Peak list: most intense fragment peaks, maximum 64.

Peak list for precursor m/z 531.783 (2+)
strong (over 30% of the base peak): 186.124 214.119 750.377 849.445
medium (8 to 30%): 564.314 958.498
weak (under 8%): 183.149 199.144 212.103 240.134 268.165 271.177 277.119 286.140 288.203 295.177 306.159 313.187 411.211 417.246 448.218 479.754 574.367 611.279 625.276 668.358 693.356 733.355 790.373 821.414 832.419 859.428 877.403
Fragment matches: y2+ +LR 288.203, y3+ +E 417.246, y4+ +F 564.314, y5+ +E 693.356, y6+ +G 750.377, y7+ +V 849.445, b2+ +NV 214.119, b3+ +V 313.187, y2-NH3+ 271.177, y6-NH3+ 733.355, y7-NH3+ 832.419, b3-H2O+ 295.177, a2+ 186.124, int(VV) 199.144, int(EF) 277.119, int(VGE) 286.140
Interpretation: NVVGEFELR
Confidence: 0.99
Modified residues: none
Calculated monoisotopic mass: 1061.5506 Da
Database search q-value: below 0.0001
Source protein: FAD-dependent oxidoreductase 2 FAD-binding domain-containing protein (CTHT_0020680, G0S3E1)
Measured neutral mass: 1061.551 Da
Residues whose order the peaks leave open: N1-V2, L8-R9

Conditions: Species of origin: Thermochaetoides thermophila. Conditions of this sample: material: purified mitochondrial complex I. The protein sample was treated with trypsin for digestion. Acquisition details: instrument Orbitrap Fusion Lumos, fragmentation HCD.